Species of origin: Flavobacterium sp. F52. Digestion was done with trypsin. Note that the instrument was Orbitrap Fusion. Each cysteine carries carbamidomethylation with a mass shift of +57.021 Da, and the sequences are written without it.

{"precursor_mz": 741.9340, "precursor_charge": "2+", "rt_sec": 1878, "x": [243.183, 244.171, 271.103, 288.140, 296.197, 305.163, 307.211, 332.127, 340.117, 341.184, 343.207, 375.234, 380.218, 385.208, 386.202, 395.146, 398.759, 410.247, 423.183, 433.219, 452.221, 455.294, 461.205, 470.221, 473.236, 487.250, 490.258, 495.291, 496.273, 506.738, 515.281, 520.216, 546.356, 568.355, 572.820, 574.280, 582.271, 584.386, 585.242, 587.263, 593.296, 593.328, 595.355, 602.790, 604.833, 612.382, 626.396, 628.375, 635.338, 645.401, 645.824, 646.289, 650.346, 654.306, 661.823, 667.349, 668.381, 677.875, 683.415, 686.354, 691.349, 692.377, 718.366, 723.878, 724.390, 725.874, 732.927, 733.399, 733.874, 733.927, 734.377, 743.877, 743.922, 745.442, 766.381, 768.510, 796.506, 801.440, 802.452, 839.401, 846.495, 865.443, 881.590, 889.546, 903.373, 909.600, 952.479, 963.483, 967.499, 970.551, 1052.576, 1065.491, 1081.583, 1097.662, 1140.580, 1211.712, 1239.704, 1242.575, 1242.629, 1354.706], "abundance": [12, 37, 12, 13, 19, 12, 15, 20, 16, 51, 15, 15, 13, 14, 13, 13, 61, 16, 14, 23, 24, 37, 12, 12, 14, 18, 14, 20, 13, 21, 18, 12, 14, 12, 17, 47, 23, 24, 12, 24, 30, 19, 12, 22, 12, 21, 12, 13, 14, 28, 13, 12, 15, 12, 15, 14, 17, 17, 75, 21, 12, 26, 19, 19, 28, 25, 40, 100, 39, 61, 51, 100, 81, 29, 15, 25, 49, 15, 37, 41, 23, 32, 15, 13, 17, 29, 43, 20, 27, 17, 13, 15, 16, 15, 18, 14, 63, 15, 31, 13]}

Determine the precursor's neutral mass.
With 1.00728 as the proton mass, (m/z − 1.00728) × 2 = 1481.853 Da.

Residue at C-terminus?
Lysine, K.

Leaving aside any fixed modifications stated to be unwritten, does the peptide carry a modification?
No, nothing to report.

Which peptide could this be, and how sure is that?
RATAIVAILSENPK
ID confidence: confident, 99%

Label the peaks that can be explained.
487.250,y4
574.280,y5
970.551,y9
628.375,y12^2
612.382,b6
683.415,b7
796.506,b8
398.759,b8^2
909.600,b9
455.294,b9^2
1239.704,b12
341.184,y3-17
470.221,y4-17
595.355,b6-17
584.386,a6
768.510,a8
881.590,a9
1211.712,a12
732.927,precursor-18^2

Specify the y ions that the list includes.
y4, y5, y9 and y12.

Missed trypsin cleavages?
Yes; the enzyme missed 1, after R1.

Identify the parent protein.
OmpA/MotB domain-containing protein (NU08_2995, A0A444VX17, Flavobacterium anhuiense), residues 250 to 263 (not unique: other genes encoding it, 1).